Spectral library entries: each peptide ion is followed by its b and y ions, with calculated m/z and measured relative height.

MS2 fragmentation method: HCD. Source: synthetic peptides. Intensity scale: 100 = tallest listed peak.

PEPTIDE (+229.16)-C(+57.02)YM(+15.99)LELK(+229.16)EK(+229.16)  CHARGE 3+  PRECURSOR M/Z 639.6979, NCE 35
(376.276 75%) [y1]  (390.201 69%) [b1]  (431.792 22%) [y3^2]
(488.334 100%) [y4^2]  (505.318 49%) [y2]  (552.855 28%) [y5^2]
(553.264 32%) [b2]  (609.397 38%) [y6^2]  (682.915 9%) [y7^2]
(700.300 12%) [b3]  (706.888 10%) [b7^2]  (764.446 12%) [y8^2]
(771.409 22%) [b8^2]  (862.576 18%) [y3]  (942.426 18%) [b5]
(975.660 14%) [y4]  (1055.510 4%) [b6]  (1104.703 14%) [y5]
(1217.787 8%) [y6]

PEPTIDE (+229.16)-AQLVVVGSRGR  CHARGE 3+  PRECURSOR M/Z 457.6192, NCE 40
(175.119 17%) [y1]  (232.140 7%) [y2]  (266.651 3%) [y5^2]
(301.207 17%) [b1]  (316.185 9%) [y6^2]  (365.720 11%) [y7^2]
(415.254 6%) [y8^2]  (429.266 100%) [b2]  (471.796 6%) [y9^2]
(475.274 15%) [y4]  (532.295 22%) [y5]  (535.825 8%) [y10^2]
(542.350 98%) [b3]  (570.359 4%) [b9^2]  (598.869 4%) [b10^2]
(631.363 22%) [y6]  (641.418 55%) [b4]  (730.432 15%) [y7]
(740.487 15%) [b5]  (829.500 6%) [y8]  (942.584 4%) [y9]

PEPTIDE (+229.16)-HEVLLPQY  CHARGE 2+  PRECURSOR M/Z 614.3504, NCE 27
(182.081 1%) [y1]  (310.140 3%) [y2]  (354.716 7%) [b4^2]
(407.193 47%) [y3]  (411.258 6%) [b5^2]  (459.784 2%) [b6^2]
(496.272 3%) [b2]  (520.277 3%) [y4]  (523.813 2%) [b7^2]
(595.340 9%) [b3]  (708.424 35%) [b4]  (821.508 100%) [b5]
(1046.620 2%) [b7]

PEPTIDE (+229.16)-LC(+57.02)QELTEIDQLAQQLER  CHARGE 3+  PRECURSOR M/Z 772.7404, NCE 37
(175.119 35%) [y1]  (304.162 18%) [y2]  (343.254 14%) [b1]
(417.246 15%) [y3]  (503.285 24%) [b2]  (545.304 21%) [y4]
(631.344 32%) [b3]  (673.363 36%) [y5]  (744.400 100%) [y6]
(760.386 93%) [b4]  (857.484 38%) [y7]  (873.470 52%) [b5]
(974.518 27%) [b6]  (985.543 25%) [y8]  (1100.569 42%) [y9]
(1103.560 60%) [b7]  (1213.654 13%) [y10]  (1216.645 9%) [b8]
(1331.671 13%) [b9]  (1342.696 6%) [y11]  (1443.744 5%) [y12]
(1459.730 4%) [b10]

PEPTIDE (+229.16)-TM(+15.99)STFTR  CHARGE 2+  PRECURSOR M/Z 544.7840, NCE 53
(175.119 100%) [y1]  (276.167 10%) [y2]  (331.218 32%) [b1]
(423.235 23%) [y3]  (478.253 10%) [b2]  (524.283 28%) [y4]
(565.285 4%) [b3]  (611.315 13%) [y5]  (666.333 4%) [b4]

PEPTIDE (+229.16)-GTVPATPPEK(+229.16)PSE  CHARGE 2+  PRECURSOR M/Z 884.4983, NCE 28
(287.192 4%) [b1]  (332.145 3%) [y3]  (388.239 25%) [b2]
(487.308 100%) [b3]  (506.779 3%) [y7^2]  (584.361 3%) [b4]
(641.348 4%) [y10^2]  (655.398 13%) [b5]  (689.403 16%) [y4]
(718.929 54%) [b10^2]  (756.445 55%) [b6]  (810.972 5%) [b12^2]
(915.498 8%) [y6]  (950.551 10%) [b8]  (1012.551 61%) [y7]
(1079.593 6%) [b9]  (1113.599 7%) [y8]  (1184.636 3%) [y9]
(1281.689 51%) [y10]

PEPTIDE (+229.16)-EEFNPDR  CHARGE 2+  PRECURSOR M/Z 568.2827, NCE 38
(175.119 100%) [y1]  (290.146 1%) [y2]  (359.213 15%) [b1]
(387.199 10%) [y3]  (488.255 24%) [b2]  (501.242 3%) [y4]
(635.324 18%) [b3]  (648.310 10%) [y5]  (749.367 31%) [b4]
(777.353 8%) [y6]  (846.419 2%) [b5]  (961.446 23%) [b6]

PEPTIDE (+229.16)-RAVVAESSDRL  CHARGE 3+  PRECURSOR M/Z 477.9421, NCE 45
(132.102 10%) [y1]  (193.639 97%) [b1^2]  (229.158 68%) [b2^2]
(278.692 43%) [b3^2]  (288.203 100%) [y2]  (328.226 36%) [b4^2]
(363.745 54%) [b5^2]  (386.271 18%) [b1]  (403.230 10%) [y3]
(428.266 87%) [b6^2]  (457.308 17%) [b2]  (471.782 37%) [b7^2]
(490.262 24%) [y4]  (515.298 10%) [b8^2]  (556.377 32%) [b3]
(572.812 53%) [b9^2]  (577.294 71%) [y5]  (655.445 29%) [b4]
(706.337 30%) [y6]  (726.482 18%) [b5]  (777.374 54%) [y7]
(855.525 12%) [b6]  (876.442 14%) [y8]  (975.511 6%) [y9]
(1046.548 5%) [y10]